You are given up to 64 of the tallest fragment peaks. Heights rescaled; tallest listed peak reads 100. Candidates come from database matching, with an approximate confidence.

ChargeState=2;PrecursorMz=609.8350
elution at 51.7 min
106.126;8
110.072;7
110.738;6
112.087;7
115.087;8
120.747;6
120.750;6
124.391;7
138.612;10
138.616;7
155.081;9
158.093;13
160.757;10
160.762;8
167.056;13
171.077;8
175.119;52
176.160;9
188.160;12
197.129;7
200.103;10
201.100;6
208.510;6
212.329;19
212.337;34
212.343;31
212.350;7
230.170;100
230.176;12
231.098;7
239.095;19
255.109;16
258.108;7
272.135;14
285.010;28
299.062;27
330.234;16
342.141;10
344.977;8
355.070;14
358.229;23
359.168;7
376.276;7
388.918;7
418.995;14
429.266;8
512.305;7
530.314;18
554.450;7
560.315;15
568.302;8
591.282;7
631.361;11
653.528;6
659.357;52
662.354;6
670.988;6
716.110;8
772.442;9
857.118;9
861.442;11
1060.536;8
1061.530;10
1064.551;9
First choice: [TMT6plex]-QATEIASNR 99%
Modified residues: a TMT 6/10/11-plex tag on the N-terminus
Chemical formula: C47[13C]4H88N15[15N]O18
Calculated mass: 1217.6567 Da
Intensity explained: 41%
Bond coverage: 6 of 8
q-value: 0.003
Observed mass: 1217.655 Da
Peptide ends: one end was not made by the enzyme
Order not fixed by the main ion series: A6-N8
Interpreted peaks: 230.170 intact tag, 175.119 y1+, 659.357 b4+, 358.229 b1+, 530.314 b3+, 330.234 a1+, 560.315 y5+, 272.135 y2-NH3+, 158.093 y1-NH3+, 631.361 a4+, 861.442 y8+, 772.442 b5+, 429.266 b2+, 112.087 imm R-NH3, 512.305 b3-H2O+, 359.168 y3-NH3+

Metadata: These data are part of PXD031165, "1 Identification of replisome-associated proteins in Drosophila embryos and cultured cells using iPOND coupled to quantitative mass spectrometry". Sample species: Drosophila melanogaster. Recorded for this sample: material: whole embryos; time: 3-5 h after egg laying (post-MZT); extract: iPOND streptavidin pull-down of EdU-labelled nascent chromatin; multiplexed conditions: EdU pulse and thymidine chase replicates. Proteins were cut into peptides with trypsin. Fragment ions were generated by HCD.